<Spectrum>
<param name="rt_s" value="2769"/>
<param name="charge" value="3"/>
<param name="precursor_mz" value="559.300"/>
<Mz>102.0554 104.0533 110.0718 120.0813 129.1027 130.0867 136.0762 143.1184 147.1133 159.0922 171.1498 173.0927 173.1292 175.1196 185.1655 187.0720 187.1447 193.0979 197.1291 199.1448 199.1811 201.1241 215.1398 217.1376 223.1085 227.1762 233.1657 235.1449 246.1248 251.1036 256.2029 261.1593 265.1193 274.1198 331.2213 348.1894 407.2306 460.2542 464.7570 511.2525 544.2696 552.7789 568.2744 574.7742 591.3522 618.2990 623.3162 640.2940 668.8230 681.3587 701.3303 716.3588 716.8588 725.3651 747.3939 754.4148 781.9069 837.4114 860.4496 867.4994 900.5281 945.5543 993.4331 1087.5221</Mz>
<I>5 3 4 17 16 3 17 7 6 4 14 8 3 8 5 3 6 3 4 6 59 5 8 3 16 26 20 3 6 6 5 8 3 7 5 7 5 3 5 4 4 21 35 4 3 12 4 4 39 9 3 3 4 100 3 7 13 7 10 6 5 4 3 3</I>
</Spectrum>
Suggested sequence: LILTMPETMSVERR
Confidence: 99%
Calculated monoisotopic mass: 1674.8797 Da; Matched intensity: 51%; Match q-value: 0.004; Residues the ladder does not order: P6-E12
Labelled peaks: y1 +R at 175.12, y2 +R at 331.22, y9++ at 552.78, y10++ +M at 618.30, y11++ +T at 668.82, y12++ +L at 725.37, y13++ +I at 781.91, b2 +LI at 227.18, y7-H2O at 860.45, y9-NH3 at 1087.52, y9-NH3++ at 544.27, y12-H2O++ at 716.36, y12-NH3++ at 716.86, a2 at 199.18, int(LT-CO) at 187.14, int(LT-H2O) at 197.13, int(LT) at 215.14, imm. E at 102.06, imm. M at 104.05

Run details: Sample details: organism: mouse cecal microbiota; treatment: 100% U-13C glucose labelling; medium: deoxygenated M9 medium with 0.3 g/L sodium thioglycolate; setting: anaerobic incubation. Proteins were cut into peptides with trypsin. MS/MS on Orbitrap Fusion Lumos, fragmentation by HCD.